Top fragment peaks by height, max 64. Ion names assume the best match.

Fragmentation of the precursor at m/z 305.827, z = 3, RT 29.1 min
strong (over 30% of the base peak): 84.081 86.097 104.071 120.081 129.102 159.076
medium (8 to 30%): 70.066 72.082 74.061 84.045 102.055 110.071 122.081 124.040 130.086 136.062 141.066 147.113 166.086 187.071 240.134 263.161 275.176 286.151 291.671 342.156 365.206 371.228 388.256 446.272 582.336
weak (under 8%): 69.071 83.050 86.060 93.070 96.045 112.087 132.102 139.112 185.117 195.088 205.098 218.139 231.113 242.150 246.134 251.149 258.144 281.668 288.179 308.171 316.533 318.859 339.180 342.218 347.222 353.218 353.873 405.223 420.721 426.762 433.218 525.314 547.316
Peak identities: 147.113 -> y(1)+ +K, 74.061 -> y(1)++, 388.256 -> y(3)+ +IQ, 525.314 -> y(4)+ +H, 263.161 -> y(4)++, 582.336 -> y(5)+ +G, 291.671 -> y(5)++, 365.206 -> y(6)++ +F, 187.071 -> b(2)+ +GE, 129.102 -> y(1)-H2O+, 130.086 -> y(1)-NH3+, 258.144 -> y(2)-NH3+, 371.228 -> y(3)-NH3+, 420.721 -> y(7)-H2O++, 159.076 -> a(2)+, 195.088 -> internal-GH, 205.098 -> internal-FG, 242.150 -> internal-IQ, 251.149 -> internal-HI, 308.171 -> internal-GHI, 342.156 -> internal-FGH, 84.045 -> imm(E-H2O), 84.081 -> imm(K-NH3), 86.097 -> imm(L/I), 102.055 -> imm(E), 110.071 -> imm(H), 120.081 -> imm(F)
Peptide: GEFGHIQK (confident)
Chemical formula: C41H62N12O12
Calculated monoisotopic mass: 914.4610 Da
Explained intensity: 60%
Backbone bonds with an ion: 5 of 7
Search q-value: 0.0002
From protein: CCHC-type zinc finger nucleic acid binding protein (CNBP, P62633)
Precursor neutral mass: 914.459 Da
Order not fixed by the main ion series: G1-E2, I6-Q7

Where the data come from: Sample origin: Homo sapiens. Sample details: strain: HMy2.C1R transfected with HLA-B*40:02; material: B lymphoblastoid cells; extract: HLA class I-bound peptides (W6/32 immunoaffinity, acid elution). Note that the peptides were measured with no protease digestion. The measurements used Q Exactive as the mass spectrometer and HCD for fragmentation.